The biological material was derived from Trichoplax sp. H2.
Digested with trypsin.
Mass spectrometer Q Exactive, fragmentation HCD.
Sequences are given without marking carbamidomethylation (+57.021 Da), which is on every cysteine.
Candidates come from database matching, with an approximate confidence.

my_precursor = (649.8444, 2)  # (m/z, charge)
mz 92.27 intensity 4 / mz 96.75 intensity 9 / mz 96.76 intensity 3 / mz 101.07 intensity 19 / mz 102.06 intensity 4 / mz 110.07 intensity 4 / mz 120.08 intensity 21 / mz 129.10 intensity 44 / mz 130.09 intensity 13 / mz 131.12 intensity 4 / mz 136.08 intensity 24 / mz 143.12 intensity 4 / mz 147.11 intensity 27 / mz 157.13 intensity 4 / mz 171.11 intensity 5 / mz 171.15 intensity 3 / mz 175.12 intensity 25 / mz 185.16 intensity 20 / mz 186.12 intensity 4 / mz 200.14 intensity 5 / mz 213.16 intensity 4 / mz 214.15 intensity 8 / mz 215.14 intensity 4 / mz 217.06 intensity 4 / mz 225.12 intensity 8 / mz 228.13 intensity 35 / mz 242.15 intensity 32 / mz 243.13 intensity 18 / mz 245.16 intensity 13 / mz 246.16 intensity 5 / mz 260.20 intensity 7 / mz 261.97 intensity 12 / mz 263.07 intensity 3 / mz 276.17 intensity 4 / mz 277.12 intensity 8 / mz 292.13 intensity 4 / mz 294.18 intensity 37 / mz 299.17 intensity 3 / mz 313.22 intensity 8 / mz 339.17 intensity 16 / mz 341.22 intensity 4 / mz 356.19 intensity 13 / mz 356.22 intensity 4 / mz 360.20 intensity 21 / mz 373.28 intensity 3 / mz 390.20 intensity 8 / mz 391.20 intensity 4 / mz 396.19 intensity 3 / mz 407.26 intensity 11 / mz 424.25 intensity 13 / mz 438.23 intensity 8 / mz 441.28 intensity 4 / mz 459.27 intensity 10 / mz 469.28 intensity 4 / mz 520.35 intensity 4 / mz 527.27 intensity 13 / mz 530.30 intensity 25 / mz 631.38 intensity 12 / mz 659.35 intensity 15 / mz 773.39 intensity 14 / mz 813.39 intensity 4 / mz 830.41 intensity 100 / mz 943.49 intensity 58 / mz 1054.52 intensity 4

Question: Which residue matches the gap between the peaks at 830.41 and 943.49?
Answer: Measured gap 113.08 versus residue mass 113.08: a match to leucine or isoleucine (L/I).

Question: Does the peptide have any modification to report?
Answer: Nope.

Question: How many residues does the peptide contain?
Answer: Number of residues: 13.

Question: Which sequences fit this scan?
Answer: GGLQLGNEAVNAR (confidence 99%)

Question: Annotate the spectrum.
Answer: 175.12 -> y1; 246.16 -> y2; 360.20 -> y3; 459.27 -> y4; 530.30 -> y5; 659.35 -> y6; 773.39 -> y7; 830.41 -> y8; 943.49 -> y9; 228.13 -> b3; 356.19 -> b4; 469.28 -> b5; 813.39 -> y8-NH3; 1054.52 -> y10-NH3; 527.27 -> y10-H2O 2+; 339.17 -> b4-NH3; 200.14 -> a3; 441.28 -> a5; 143.12 -> int. GL-CO; 171.11 -> int. GL; 214.15 -> int. LQ-CO; 242.15 -> int. LQ; 299.17 -> int. GLQ; 101.07 -> imm(Q); 102.06 -> imm(E)

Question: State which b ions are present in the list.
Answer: b3, b4 and b5.